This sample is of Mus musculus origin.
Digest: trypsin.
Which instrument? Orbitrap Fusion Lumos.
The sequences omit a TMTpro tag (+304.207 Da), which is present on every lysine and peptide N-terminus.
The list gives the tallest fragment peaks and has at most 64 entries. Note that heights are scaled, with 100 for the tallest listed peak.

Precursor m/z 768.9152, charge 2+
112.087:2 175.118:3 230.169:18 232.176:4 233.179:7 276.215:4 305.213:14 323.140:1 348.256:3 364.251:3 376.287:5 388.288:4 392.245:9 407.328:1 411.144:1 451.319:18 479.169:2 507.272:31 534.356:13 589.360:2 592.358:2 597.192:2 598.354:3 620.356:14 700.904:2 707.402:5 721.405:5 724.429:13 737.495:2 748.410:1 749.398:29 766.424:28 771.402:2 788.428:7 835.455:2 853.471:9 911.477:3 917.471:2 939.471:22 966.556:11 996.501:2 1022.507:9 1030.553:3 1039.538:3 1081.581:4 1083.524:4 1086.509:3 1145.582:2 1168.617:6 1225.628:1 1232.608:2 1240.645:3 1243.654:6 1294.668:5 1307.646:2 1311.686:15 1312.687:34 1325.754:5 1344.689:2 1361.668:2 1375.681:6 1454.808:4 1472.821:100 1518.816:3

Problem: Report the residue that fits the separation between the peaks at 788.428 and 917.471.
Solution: Here the gap is 129.043, a match for glutamate (E) with its residue mass of 129.043.

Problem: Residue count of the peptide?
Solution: 7 amino acid residues.

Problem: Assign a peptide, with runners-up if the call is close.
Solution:
#1 SDLEW[+3.9949]M[+15.9949]K: fairly high

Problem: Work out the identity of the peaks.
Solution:
451.319: y1+
598.354: y2+
788.428: y3+
917.471: y4+
1030.553: y5+
1145.582: y6+
392.245: b1+
507.272: b2+
620.356: b3+
749.398: b4+
939.471: b5+
1086.509: b6+
534.356: y2-CH4SO+
724.429: y3-CH4SO+
771.402: y3-NH3+
853.471: y4-CH4SO+
966.556: y5-CH4SO+
1081.581: y6-CH4SO+
1022.507: b6-CH4SO+
364.251: a1+
592.358: a3+
721.405: a4+
911.477: a5+
305.213: whole tag

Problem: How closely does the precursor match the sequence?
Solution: +0.5 ppm, based on a calculated m/z of 768.9148.

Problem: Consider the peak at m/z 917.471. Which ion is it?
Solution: Ion y4+ is the peak at m/z 917.471: the last 4 residues (EWMK), charge 1+.

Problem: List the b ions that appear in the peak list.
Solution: b1, b2, b3, b4, b5 and b6.

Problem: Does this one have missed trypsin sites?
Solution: The peptide contains none.